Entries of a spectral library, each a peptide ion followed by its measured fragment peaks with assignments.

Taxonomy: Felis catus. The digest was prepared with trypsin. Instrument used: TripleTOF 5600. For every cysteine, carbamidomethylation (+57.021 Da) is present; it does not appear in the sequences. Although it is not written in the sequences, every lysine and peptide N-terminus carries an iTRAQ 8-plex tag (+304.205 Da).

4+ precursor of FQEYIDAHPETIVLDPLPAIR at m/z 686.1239
110.072, 159 [H immonium]
136.076, 117 [Y immonium]
141.103, 42 [int(PA-CO)]
169.097, 128 [int(PA)]
175.118, 159 [y1]
183.148, 196 [int(PL-CO)]
201.180, 77
203.182, 42
205.193, 42
211.143, 99 [int(PL)]
227.106, 85
229.120, 64 [int(ID)]
233.167, 92
235.112, 41
282.183, 68 [int(LPA)]
305.206, 42
305.221, 45
310.130, 46
310.142, 89
310.177, 42
328.147, 112
359.243, 66 [y3]
424.276, 41
439.269, 126 [y4-NH3]
451.321, 100
452.276, 119 [b1]
452.292, 103
456.292, 1000 [y4]
456.296, 57
569.375, 85 [y5]
580.346, 85 [b2]
598.381, 43
615.346, 90
666.428, 911 [y6]
667.407, 83
709.359, 64
709.385, 151 [b3]
781.445, 61 [y7]
844.458, 45
872.424, 62
872.451, 88 [b4]
985.540, 42 [b5]
1100.524, 91
1100.563, 213 [b6]
1100.601, 69
1171.563, 108
1171.597, 150 [b7]
1171.624, 83
1171.642, 80
1280.657, 49 [a8]
1308.599, 44
1308.631, 61
1308.665, 110 [b8]
1308.669, 81
1534.734, 100 [b10]
1617.765, 232 [b11-H2O]
1617.860, 42
1635.759, 60
1635.800, 106 [b11]
1719.886, 41
1730.858, 116 [b12-H2O]
1748.862, 89 [b12]
1847.943, 75 [b13]
2076.061, 65 [b15]
Chance of being right: 99%